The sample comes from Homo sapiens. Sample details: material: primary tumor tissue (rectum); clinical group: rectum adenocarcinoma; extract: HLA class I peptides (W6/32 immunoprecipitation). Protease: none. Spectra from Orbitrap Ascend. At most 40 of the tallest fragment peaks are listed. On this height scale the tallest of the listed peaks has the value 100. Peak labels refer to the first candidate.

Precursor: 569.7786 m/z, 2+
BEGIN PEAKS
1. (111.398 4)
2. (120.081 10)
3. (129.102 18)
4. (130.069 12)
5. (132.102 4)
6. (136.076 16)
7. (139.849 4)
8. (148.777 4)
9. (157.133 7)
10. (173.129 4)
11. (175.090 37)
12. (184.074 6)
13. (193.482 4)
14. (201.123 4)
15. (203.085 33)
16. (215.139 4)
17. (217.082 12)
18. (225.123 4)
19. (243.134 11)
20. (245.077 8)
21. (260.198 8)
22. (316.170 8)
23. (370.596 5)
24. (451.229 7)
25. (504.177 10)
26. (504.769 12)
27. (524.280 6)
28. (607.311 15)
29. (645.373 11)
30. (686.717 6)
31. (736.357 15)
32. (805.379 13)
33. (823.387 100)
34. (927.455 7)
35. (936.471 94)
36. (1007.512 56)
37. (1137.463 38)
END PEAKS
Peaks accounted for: 132.102 is y1 +L; 260.198 is y2 +K; 607.311 is y5 +MTD; 736.357 is y6 +E; 823.387 is y7 +S; 936.471 is y8 +I; 1007.512 is y9 +A; 203.085 is b2 +MA; 316.170 is b3 +I; 805.379 is y7-H2O; 175.090 is a2; 173.129 is internal IS-CO; 201.123 is internal IS; 217.082 is internal SE
Best hit: MAISEMTDKL
Estimated confidence: 0.99
Modifications: none; Chemical formula: C47H83N11O17S2; Mass error: +1.5 ppm; Bonds covered: 7 of 9; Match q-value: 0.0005; Source protein: ADP-ribosylation factor 4 (ARF4, P18085); Protein's organism: Homo sapiens; Precursor neutral mass: 1137.543 Da